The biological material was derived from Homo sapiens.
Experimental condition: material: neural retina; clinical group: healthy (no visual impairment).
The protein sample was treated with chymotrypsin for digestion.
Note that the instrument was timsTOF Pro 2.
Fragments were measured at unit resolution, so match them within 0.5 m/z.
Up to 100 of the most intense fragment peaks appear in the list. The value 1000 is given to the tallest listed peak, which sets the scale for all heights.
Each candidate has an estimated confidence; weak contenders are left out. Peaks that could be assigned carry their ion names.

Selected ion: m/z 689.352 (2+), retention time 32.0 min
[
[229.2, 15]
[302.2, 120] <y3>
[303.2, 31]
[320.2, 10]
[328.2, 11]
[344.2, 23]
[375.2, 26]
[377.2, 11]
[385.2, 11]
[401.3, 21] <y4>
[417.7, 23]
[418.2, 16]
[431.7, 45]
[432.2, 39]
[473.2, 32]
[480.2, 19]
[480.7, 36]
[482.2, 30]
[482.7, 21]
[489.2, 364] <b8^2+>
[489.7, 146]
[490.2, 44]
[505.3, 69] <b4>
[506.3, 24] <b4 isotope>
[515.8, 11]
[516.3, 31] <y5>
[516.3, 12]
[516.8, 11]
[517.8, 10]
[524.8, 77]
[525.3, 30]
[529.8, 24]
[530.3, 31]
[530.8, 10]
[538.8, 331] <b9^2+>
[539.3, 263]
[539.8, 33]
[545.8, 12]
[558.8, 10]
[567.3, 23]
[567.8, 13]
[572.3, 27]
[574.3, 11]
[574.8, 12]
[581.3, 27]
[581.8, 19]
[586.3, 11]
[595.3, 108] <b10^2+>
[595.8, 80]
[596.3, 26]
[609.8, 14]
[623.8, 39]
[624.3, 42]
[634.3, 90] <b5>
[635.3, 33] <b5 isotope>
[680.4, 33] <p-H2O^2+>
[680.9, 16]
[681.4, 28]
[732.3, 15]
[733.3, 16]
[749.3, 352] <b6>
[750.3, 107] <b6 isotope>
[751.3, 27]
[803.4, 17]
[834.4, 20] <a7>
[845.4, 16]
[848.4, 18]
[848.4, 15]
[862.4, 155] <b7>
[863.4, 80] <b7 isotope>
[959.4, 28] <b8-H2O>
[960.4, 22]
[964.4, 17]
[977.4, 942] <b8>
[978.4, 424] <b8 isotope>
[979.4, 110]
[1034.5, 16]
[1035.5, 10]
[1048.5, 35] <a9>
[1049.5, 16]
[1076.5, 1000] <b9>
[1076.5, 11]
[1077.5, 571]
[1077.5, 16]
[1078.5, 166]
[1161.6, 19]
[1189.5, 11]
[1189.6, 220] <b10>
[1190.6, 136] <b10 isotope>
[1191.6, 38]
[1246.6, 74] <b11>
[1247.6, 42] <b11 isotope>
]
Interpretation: RYGQEDIDVIGL
Confidence: 99%
Mods: none
Theoretical neutral mass: 1376.6936 Da
Explained intensity: 65%
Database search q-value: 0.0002
Precursor neutral mass: 1376.689 Da
Residues the ladder does not order: R1-Q4